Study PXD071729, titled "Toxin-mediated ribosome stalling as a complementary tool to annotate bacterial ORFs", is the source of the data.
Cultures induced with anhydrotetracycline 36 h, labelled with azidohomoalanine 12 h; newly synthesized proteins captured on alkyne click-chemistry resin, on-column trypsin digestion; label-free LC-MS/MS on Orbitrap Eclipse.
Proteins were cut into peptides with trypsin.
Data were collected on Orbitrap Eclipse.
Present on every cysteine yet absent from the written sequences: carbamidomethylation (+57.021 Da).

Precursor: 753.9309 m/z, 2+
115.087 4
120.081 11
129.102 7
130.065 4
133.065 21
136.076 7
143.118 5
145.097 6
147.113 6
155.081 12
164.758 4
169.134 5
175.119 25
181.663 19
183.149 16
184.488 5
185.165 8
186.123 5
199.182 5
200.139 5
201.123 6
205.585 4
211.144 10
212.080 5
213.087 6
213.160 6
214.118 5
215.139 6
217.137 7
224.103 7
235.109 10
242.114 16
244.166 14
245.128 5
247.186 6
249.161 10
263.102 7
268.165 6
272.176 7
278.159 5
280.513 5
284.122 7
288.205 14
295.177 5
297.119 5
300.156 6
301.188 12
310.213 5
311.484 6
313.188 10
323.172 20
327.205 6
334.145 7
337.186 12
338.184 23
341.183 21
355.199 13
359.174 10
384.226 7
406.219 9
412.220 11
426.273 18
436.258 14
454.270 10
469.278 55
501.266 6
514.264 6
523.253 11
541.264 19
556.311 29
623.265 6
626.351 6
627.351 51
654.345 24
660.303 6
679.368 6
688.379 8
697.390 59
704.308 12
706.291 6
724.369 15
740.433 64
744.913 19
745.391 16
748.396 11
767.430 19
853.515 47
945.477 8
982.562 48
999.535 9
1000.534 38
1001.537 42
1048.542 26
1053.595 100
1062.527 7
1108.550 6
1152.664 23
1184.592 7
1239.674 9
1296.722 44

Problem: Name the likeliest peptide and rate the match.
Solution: LPGSVAEILASPAGPK (99%)

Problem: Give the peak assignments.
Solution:
129.102,y1-H2O
147.113,y1
155.081,int(PG)
183.149,a2
211.144,b2
224.103,int(PGS-H2O)
242.114,int(PGS)
244.166,y2
268.165,b3
300.156,int(VAE)
301.188,y3
323.172,int(PAGP)
327.205,a4
337.186,b4-H2O
341.183,int(PGSV)
355.199,b4
412.220,int(PGSVA)
426.273,a5
436.258,b5-H2O
454.270,b5
469.278,y5
541.264,int(PGSVAE)
556.311,y6
626.351,a7
627.351,y7
654.345,b7
688.379,y15-H2O++
697.390,y15++
740.433,y8
767.430,b8
853.515,y9
982.562,y10
1053.595,y11
1152.664,y12
1296.722,y14

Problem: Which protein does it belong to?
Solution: Phospholipid/glycerol acyltransferase domain-containing protein (plsC, I6YDI9), residues 22 to 37.

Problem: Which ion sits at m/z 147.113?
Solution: The peak at m/z 147.113 is y1: the last residue (K), charge 1+.

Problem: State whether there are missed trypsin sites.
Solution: No, none.

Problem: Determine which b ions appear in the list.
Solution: b2, b3, b4, b5, b7 and b8.